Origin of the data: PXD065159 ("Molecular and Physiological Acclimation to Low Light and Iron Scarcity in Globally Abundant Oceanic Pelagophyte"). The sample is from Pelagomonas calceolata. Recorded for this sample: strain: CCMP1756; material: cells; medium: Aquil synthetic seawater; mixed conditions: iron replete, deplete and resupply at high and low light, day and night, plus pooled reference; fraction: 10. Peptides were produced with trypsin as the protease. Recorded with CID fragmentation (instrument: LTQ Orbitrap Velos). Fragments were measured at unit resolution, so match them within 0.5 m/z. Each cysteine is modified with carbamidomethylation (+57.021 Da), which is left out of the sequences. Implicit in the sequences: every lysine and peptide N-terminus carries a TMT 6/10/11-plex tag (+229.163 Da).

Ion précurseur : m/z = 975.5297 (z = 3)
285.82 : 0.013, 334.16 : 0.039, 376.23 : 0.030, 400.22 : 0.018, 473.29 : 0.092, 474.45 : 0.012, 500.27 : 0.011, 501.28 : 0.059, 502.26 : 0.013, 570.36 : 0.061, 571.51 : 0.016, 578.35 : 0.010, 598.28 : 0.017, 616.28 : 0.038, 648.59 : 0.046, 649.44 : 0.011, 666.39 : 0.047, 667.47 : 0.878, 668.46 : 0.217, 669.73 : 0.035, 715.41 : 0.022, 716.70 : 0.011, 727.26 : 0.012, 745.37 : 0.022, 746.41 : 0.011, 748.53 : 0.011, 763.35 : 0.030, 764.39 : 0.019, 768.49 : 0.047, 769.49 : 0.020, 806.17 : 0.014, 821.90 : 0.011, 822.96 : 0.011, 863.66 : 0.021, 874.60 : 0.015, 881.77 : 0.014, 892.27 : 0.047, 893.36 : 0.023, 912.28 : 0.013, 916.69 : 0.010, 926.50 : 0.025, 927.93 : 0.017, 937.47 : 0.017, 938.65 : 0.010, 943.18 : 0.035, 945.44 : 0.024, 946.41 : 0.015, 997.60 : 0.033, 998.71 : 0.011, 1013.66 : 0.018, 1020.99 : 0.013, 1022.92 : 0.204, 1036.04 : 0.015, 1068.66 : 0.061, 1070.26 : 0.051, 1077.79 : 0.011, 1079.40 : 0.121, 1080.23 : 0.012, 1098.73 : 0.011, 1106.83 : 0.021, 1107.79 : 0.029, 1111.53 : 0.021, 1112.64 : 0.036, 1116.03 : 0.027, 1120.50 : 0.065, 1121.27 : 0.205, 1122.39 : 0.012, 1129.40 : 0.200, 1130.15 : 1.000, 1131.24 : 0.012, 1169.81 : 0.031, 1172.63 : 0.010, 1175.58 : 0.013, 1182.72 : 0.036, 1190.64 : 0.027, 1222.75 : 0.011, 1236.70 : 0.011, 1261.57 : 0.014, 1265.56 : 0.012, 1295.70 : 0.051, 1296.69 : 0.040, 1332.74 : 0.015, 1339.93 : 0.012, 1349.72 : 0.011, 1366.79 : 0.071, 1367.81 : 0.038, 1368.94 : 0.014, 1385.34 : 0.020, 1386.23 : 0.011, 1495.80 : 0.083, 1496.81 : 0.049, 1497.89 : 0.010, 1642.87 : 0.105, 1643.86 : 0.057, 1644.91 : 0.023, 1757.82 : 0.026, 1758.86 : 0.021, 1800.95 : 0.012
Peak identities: 667.47 is y4, 668.46 is y4 13C, 1022.92 is b18++, 1129.40 is b20++, 1079.40 is b19++, 1642.87 is b14, 473.29 is y2, 1495.80 is b13, 1366.79 is b12, 570.36 is y3, 1068.66 is b9, 501.28 is b3, 1643.86 is b14 13C, 1295.70 is b11, 1496.81 is b13 13C, 768.49 is y5, 1296.69 is b11 13C, 334.16 is y4++, 1367.81 is b12 13C, 1182.72 is b10, 997.60 is b8, 376.23 is y1, 926.50 is b7, 715.41 is y11++, 769.49 is y5 13C, 571.51 is y3 13C, 502.26 is b3 13C, 1800.95 is b16, 474.45 is y2 13C, 998.71 is b8 13C
Suggested sequence: GLTPEQAAANLAEFGTNELTPPPK
P(correct): 99%
Formula: C125[13C]8H212N30[15N]2O41
Monoisotopic mass: 2923.5697 Da